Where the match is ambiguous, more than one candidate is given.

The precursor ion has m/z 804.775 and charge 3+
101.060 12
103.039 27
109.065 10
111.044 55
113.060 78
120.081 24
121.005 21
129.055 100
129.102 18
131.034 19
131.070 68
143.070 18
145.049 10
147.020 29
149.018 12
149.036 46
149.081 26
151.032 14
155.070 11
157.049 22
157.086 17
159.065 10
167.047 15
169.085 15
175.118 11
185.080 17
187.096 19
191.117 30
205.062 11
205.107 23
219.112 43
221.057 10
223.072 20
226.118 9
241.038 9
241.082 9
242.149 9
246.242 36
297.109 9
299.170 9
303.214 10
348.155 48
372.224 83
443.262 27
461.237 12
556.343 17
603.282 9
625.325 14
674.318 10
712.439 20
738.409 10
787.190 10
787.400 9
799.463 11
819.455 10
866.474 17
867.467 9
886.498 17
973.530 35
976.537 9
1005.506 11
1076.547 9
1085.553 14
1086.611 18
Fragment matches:
mz,ion
372.224,y4
443.262,y5
556.343,y6
712.439,y8
799.463,y9
886.498,y10
973.530,y11
1086.611,y12
976.537,y21^2
219.112,b2
348.155,b3
461.237,b4
787.400,b8
1085.553,b11
129.102,y1-H2O
191.117,a2
226.118,internal APG
242.149,internal AGL
299.170,internal GLQ
120.081,immonium F
Putative peptide: AFELPTGAGLQLQISSSGVIAPGAK
Conf.: secure, 99%
Molecular formula: C108H178N28O34
Intensity explained: 33%
Bonds covered: 13 of 24
From protein: Apolipoprotein B-100 (APOB, P04114)
Stretches of unproven order: A1-F2, P5-A8, G9-Q11, L12-Q13, G18-V19, P22-K25

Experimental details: The sample was sourced from Homo sapiens. Experimental condition: material: high density lipoprotein (HDL) particles; clinical group: chronic heart failure, NYHA class IIIb; fraction: SCX salt step 500 mM; method: 2D SCX/RP LC-MS/MS, Q Exactive. Acquired with HCD fragmentation.